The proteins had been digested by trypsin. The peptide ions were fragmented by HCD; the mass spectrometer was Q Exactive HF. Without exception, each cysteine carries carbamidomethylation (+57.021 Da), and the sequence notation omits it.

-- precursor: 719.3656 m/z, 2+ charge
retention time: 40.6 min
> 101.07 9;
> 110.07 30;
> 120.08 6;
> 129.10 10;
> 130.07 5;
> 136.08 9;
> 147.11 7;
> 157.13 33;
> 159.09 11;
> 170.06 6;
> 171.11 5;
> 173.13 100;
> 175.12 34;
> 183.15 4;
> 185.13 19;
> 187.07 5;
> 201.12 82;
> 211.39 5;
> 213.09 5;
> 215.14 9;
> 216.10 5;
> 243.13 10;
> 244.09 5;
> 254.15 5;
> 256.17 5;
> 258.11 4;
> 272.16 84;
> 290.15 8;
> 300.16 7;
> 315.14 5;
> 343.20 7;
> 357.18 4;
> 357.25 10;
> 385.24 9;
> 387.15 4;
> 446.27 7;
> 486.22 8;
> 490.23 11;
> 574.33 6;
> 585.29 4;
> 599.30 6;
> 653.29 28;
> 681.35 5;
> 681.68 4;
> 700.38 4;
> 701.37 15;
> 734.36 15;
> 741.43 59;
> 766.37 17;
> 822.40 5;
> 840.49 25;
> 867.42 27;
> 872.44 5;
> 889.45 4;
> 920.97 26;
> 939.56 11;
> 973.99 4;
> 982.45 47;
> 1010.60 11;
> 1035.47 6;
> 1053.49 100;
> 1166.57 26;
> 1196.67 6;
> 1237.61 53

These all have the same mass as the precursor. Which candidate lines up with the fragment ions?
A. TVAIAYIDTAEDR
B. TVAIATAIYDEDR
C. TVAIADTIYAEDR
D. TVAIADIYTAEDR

Choice C (TVAIADTIYAEDR).

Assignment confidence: high
Matched peaks: imm. Y 136.08; int. AI-CO 157.13; int. VA 171.11; a2 173.13; y1 175.12; int. AI 185.13; int. AD 187.07; b2 201.12; int. TI 215.14; b3-H2O 254.15; int. AIA 256.17; b3 272.16; y2 290.15; int. IAD 300.16; a4 357.25; b4 385.24; y4 490.23; y5 653.29; y6 766.37; y7 867.42; y8 982.45; y9-H2O 1035.47; y9 1053.49; y10 1166.57; y11 1237.61